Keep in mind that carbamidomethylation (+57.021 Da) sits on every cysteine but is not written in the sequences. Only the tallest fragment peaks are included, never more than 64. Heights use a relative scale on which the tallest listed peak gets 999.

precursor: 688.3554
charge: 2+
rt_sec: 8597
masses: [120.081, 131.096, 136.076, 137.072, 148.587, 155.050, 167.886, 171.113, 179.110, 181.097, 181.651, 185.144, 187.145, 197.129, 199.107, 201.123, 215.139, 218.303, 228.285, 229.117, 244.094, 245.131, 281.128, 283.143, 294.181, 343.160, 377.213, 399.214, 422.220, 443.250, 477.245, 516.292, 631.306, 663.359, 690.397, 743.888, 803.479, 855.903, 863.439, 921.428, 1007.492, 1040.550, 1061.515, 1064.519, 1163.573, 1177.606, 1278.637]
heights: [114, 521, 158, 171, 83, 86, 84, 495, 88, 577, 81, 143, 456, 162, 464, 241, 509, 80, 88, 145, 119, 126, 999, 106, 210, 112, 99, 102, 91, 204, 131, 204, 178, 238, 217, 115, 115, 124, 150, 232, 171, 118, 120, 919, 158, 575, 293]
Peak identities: 516.292 y4; 663.359 y5 +F; 863.439 y7 +AE; 1007.492 y9 +GS; 1064.519 y10 +G; 1177.606 y11 +L; 1278.637 y12 +T; 199.107 b2 +PT; 181.097 b2-18; 294.181 b3-18; 171.113 a2; 187.145 int TL-28; 197.129 int TL-18; 215.139 int TL; 120.081 imm F
Candidates, best first:
1. PTLGGSAEFPFPR: 0.99
Modifications: none; Chemical formula: C64H94N16O18; Calculated mass: 1374.6932 Da; Explained intensity: 50%; Cleavages seen: 7 of 12; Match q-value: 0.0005; Protein: Lipoxygenase (LOC112292633, A9U1H4); Residues: 274-286; Neutral mass: 1374.696 Da

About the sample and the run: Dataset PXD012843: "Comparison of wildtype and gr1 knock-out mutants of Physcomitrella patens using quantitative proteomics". The biological material was derived from Physcomitrium patens. Conditions of this sample: material: protonema; treatment: low light; mixed genotypes: wild type background (plastid roGFP2 sensor line) and gr1 knockout. Protease for the digest: trypsin. Instrument: Q Exactive, HCD.